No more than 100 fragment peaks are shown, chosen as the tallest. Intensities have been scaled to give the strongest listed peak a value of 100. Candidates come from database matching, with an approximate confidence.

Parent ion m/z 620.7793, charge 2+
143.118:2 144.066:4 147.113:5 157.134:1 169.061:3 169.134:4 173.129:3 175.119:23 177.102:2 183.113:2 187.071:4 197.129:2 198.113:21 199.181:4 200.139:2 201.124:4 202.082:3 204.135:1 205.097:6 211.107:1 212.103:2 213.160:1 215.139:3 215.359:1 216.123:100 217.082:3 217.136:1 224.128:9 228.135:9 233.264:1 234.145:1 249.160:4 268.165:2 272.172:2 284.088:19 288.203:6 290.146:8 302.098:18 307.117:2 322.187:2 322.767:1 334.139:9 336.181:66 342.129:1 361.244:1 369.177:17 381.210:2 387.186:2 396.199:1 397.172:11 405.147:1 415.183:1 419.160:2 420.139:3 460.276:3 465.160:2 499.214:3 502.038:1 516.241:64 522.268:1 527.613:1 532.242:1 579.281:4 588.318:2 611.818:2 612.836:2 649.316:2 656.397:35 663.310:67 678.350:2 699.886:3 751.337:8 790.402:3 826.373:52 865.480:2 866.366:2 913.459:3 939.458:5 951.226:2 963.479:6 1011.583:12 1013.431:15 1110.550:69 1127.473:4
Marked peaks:
- 175.119: y1
- 290.146: y2
- 516.241: y4
- 663.310: y5
- 826.373: y6
- 939.458: y7
- 187.071: b2
- 302.098: b3
- 415.183: b4
- 499.214: y4-NH3
- 169.061: b2-H2O
- 284.088: b3-H2O
- 397.172: b4-H2O
- 387.186: a4
- 342.129: int(PED)
Possible identities:
  EGDLYFPEDR (99%)
Mods: none; Calculated mass: 1239.5408 Da; Error: +2.6 ppm; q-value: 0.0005; Protein: TAF6-like RNA polymerase II p300/CBP-associated factor-associated factor 65 kDa subunit 6L (Taf6l, Q8R2K4); Organism: Mus musculus; Order not fixed by the main ion series: E1-G2, P7-E8

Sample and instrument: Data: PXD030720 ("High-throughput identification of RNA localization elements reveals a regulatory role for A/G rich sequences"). The sample is from Mus musculus. Sample details: material: RNA pull-down eluate from differentiated neuronal cell lysate; extract: desthiobiotinylated RNA affinity purification. Cleavage enzyme: trypsin. Instrument: Q Exactive HF. Fragment m/z values are singly charged equivalents where a charge could be assigned, and as recorded otherwise.